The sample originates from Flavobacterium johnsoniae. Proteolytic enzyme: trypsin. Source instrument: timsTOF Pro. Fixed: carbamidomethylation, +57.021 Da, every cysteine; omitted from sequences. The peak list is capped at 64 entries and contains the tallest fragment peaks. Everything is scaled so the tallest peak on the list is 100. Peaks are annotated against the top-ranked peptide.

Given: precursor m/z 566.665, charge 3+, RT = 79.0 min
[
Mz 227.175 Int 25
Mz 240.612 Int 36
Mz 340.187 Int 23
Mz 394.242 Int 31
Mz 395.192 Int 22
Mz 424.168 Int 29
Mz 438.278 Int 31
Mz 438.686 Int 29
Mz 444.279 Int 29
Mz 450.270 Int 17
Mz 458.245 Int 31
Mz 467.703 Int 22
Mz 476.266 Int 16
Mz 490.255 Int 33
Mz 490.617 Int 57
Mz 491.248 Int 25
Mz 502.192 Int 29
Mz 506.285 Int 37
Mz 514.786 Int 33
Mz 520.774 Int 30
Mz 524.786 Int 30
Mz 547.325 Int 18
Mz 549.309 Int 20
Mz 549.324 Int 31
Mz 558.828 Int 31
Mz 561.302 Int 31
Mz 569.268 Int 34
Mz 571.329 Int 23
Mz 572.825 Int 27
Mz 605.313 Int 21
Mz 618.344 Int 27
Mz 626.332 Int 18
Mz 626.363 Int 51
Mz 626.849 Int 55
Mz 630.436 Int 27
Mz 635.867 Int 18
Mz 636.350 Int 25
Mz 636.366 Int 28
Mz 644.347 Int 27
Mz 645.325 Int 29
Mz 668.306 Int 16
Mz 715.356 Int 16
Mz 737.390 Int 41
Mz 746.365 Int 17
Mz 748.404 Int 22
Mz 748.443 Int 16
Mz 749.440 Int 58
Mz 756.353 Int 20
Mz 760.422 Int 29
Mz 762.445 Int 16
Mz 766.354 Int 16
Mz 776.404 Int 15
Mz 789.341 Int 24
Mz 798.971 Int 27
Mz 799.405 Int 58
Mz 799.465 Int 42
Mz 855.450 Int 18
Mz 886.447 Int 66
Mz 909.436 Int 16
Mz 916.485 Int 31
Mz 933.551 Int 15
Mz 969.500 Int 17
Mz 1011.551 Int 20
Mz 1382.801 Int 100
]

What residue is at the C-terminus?
It is arginine (R).

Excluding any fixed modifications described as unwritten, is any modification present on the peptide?
Modifications to report: none.

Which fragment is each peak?
644.347: y5, 458.245: y8++, 514.786: y9++, 571.329: y10++, 1382.801: y12, 748.443: y13++, 798.971: y14++, 762.445: b14++, 626.332: y5-H2O, 1011.551: y9-NH3, 506.285: y9-NH3++, 626.363: y11-H2O++, 626.849: y11-NH3++, 799.465: y14++ isotope

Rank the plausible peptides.
TTLLQILGTLDKPER - very strong

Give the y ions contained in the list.
y5, y8, y9, y10, y12, y13 and y14.

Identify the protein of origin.
Lipoprotein-releasing system ATP-binding protein (SAMN05444388_105198, A0A1M5P2C2), residues 41 to 55.

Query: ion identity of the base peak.
mz=1382.801; ion=y12; description=the last 12 residues (LQILGTLDKPER), charge 1+

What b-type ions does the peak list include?
b14.